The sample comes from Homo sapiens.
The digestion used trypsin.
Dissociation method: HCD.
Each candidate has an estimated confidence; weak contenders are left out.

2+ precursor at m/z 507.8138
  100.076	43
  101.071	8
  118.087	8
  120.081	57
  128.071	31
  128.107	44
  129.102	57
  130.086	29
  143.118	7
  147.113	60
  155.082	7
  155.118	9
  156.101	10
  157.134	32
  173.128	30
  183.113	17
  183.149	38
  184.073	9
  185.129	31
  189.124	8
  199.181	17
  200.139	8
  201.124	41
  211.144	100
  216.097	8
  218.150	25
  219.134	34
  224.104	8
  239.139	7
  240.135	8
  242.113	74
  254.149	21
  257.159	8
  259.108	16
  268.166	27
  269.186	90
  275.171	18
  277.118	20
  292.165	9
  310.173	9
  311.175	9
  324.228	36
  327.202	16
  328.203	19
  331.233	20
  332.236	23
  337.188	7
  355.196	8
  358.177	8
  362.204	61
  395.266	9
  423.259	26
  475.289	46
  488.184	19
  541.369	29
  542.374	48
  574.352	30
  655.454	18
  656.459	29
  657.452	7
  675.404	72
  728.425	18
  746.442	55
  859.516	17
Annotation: 269.186 is b2 | 675.404 is y6 | 362.204 is y3 | 147.113 is y1 | 129.102 is y1-H2O | 746.442 is y7 | 475.289 is y4 | 128.107 is a1 | 574.352 is y5 | 130.086 is y1-NH3 | 423.259 is b4-H2O | 275.171 is y2 | 728.425 is y7-H2O | 859.516 is y8 | 156.101 is b1 | 257.159 is y2-H2O | 101.071 is imm(Q)
Assignment: [Acetyl]-LLATVLSQK (confidence 0.99)
Calculated mass: 1013.6121 Da; Explained intensity: 38%